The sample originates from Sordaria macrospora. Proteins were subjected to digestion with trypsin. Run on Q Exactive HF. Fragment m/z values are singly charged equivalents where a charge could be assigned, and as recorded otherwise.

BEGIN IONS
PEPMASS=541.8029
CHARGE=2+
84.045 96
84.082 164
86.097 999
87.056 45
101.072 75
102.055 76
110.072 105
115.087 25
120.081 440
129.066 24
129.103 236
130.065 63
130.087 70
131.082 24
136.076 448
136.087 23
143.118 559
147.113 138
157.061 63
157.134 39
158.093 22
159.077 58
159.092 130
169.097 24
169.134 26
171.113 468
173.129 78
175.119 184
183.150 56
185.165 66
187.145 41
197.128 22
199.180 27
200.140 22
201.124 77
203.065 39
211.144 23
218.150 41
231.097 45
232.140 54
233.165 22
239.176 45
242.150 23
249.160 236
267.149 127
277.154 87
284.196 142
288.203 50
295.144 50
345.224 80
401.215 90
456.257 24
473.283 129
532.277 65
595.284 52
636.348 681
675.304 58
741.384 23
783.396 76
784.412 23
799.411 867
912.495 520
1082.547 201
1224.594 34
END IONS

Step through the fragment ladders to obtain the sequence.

The precursor, m/z 541.8029 with charge state 2+, has neutral mass 1081.591 Da.

Starting from water plus a proton (19.018), the y series reads from the C-terminus:
y1 175.119: +156.101 = R
y2 232.140: +57.021 = G
y3 345.224: +113.084 = L/I
y4 473.283: +128.059 = Q
y5 636.348: +163.065 = Y
y6 799.411: +163.063 = Y
y7 912.495: +113.084 = L/I
Remaining mass between the last y ion and MH+: 170.10 = a mass that would fit A + V, or G + L/I

b ladder, read from the N-terminal end, beginning with a proton (1.007):
b2 171.113: +170.106 = a mass that would fit A + V, or G + L/I
b3 284.196: +113.083 = L/I

Reading, N- to C-terminus: [gap 170.106]LYYQLGR (unresolved stretches are given as masses). Leu and Ile weigh the same, so both are written L.

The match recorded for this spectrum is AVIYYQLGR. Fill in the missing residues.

170.106: AV, 170.106 by calculation
Its calculated mass is 1081.592 Da, and the precursor gives 1081.591.

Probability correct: 0.99
Fragment ions: 86.097 = imm(L/I), 799.411 = y6, 636.348 = y5, 143.118 = a2, 912.495 = y7, 171.113 = b2, 136.076 = imm(Y), 249.160 = internal-IY-CO, 175.119 = y1, 284.196 = b3, 473.283 = y4, 84.045 = imm(Q-NH3), 277.154 = internal-IY, 345.224 = y3, 101.072 = imm(Q), 232.140 = y2, 456.257 = y4-NH3, 242.150 = internal-QL, 158.093 = y1-NH3